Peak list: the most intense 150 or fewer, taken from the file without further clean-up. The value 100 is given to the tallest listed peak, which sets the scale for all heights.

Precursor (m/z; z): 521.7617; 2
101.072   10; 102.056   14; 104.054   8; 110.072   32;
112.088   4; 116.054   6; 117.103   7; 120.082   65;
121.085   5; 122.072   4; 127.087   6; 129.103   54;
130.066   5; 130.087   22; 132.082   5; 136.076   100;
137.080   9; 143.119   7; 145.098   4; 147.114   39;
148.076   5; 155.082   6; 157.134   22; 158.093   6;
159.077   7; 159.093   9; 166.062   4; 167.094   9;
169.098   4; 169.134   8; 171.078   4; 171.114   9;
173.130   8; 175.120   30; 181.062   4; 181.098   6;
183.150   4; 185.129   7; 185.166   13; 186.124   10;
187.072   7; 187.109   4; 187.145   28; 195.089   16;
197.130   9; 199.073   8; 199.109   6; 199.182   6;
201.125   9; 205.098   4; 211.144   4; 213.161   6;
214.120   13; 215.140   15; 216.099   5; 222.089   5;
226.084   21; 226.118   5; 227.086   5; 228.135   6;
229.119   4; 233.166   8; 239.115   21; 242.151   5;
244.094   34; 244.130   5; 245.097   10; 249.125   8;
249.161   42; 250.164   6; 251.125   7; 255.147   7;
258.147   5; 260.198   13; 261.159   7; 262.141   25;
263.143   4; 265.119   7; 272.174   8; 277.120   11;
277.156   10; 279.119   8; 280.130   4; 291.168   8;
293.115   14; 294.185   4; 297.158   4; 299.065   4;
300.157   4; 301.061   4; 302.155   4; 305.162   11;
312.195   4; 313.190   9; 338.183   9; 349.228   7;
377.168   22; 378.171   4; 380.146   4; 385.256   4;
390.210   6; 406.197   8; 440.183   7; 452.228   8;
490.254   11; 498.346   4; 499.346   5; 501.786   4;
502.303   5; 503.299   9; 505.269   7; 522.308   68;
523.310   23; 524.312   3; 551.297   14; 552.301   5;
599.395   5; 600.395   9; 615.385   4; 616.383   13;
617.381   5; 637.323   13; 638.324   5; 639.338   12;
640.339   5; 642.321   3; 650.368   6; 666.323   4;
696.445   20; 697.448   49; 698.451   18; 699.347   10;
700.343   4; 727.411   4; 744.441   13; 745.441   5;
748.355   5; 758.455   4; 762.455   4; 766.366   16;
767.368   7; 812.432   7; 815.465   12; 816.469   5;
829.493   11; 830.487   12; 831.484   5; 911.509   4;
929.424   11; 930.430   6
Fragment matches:
136.08  imm Y
120.08  imm F
129.10  y1-H2O
249.16  a2
147.11  y1
262.14  y2
377.17  y3
130.09  y1-NH3
766.37  y6
102.06  imm E
637.32  y5
929.42  y7
490.25  y4
277.16  b2
137.08  imm Y iso1
406.20  b3
440.18  YEF internal
767.37  y6 iso1
930.43  y7 iso1
250.16  a2 iso1
748.36  y6-H2O
638.32  y5 iso1
244.13  y2-H2O
121.09  imm F iso1
378.17  y3 iso1
263.14  y2 iso1
Putative IDs: {"IYEFIDDK": "secure"}
Modifications: none; Molecular formula: C49H71N9O16; Precursor mass error: +6.7 ppm; Explained intensity: 31%; From protein: Cargo-transport protein YPP1 (YPP1, A0A1D8PL54); Location: 1038-1045; Species: Candida albicans; Measured neutral mass: 1041.509 Da
Likely co-fragmented peptide: THVNVVVIGHVDSGK, charge 3, m/z 520.96; its peaks: b2 239.12, y3 291.17, b3 338.18, b4 452.23, b5 551.30, y6 642.32, b6 650.37, y7 699.35, y8 812.43

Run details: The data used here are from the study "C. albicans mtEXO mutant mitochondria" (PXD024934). Organism(s): Candida albicans. Sample conditions: material: isolated mitochondria; extract: FASP trypsin digest. Digestion: trypsin. Acquisition: HCD on LTQ Orbitrap Elite.